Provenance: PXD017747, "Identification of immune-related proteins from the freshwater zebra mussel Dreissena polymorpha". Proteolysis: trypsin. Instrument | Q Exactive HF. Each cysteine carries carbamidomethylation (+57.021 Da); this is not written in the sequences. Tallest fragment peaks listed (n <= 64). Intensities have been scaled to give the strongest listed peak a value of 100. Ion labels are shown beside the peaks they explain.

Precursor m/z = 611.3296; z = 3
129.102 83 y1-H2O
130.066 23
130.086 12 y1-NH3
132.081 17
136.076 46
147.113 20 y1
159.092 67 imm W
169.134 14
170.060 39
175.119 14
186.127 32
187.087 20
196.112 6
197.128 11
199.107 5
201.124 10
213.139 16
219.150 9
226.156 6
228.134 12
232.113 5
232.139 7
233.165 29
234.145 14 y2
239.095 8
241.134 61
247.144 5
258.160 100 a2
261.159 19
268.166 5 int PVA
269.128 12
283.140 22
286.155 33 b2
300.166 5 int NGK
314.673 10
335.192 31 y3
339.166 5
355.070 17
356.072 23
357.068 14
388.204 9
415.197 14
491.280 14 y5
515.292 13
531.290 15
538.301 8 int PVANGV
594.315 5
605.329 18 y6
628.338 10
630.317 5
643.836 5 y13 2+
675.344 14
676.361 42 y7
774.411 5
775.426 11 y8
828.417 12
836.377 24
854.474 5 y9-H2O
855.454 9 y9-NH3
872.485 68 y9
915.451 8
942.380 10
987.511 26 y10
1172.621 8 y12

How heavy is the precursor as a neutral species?
Neutral mass: 1830.967 Da; formula: (m/z − 1.00728) × 3.

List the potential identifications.
#1 WVFLNGKDPVANGVTSK	high, 99%

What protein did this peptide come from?
C-type lectin domain-containing protein (DPMN_135408, A0A9D4G1U8), residues 210 to 226.